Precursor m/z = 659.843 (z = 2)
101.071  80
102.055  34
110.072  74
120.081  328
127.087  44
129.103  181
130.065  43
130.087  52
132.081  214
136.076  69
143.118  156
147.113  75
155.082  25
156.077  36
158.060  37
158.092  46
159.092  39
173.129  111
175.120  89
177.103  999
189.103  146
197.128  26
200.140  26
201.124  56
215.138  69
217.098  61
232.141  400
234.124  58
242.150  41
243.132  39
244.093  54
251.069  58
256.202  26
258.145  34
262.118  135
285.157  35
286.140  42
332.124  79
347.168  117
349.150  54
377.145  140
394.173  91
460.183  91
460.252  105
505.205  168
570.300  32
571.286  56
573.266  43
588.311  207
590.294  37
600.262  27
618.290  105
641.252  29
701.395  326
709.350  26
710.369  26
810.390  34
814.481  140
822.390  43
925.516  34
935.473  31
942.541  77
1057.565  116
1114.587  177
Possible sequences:
* [Carbamidomethyl]-FGDQLLQIDGR (confidence 90%)
Chemical formula: C57H91N17O19; Theoretical neutral mass: 1317.6677 Da; Protein's organism: Homo sapiens; Precursor neutral mass: 1317.671 Da
Matched peaks:
101.071  80 [imm Q]
102.055  34 [none]
110.072  74 [none]
120.081  328 [imm F]
127.087  44 [none]
129.103  181 [none]
130.065  43 [none]
130.087  52 [none]
132.081  214 [none]
136.076  69 [none]
143.118  156 [none]
147.113  75 [none]
155.082  25 [none]
156.077  36 [none]
158.060  37 [none]
158.092  46 [y1-NH3]
159.092  39 [none]
173.129  111 [none]
175.120  89 [y1]
177.103  999 [a1]
189.103  146 [none]
197.128  26 [none]
200.140  26 [none]
201.124  56 [none]
215.138  69 [none]
217.098  61 [none]
232.141  400 [y2]
234.124  58 [a2]
242.150  41 [QL internal]
243.132  39 [none]
244.093  54 [DQ internal]
251.069  58 [none]
256.202  26 [none]
258.145  34 [none]
262.118  135 [b2]
285.157  35 [none]
286.140  42 [IDG internal]
332.124  79 [none]
347.168  117 [y3]
349.150  54 [a3]
377.145  140 [b3]
394.173  91 [none]
460.183  91 [none]
460.252  105 [y4]
505.205  168 [b4]
570.300  32 [y5-H2O]
571.286  56 [y5-NH3]
573.266  43 [none]
588.311  207 [y5]
590.294  37 [a5]
600.262  27 [none]
618.290  105 [b5]
641.252  29 [none]
701.395  326 [y6]
709.350  26 [none]
710.369  26 [none]
810.390  34 [none]
814.481  140 [y7]
822.390  43 [none]
925.516  34 [y8-NH3]
935.473  31 [none]
942.541  77 [y8]
1057.565  116 [y9]
1114.587  177 [y10]

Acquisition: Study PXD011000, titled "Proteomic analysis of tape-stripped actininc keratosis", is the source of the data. In terms of species, the sample is from Homo sapiens. Experimental condition: material: skin stratum corneum (tape strip); clinical group: actinic keratosis lesion. The enzyme used for digestion was trypsin. For these measurements the instrument was Q Exactive and fragmentation was done by HCD.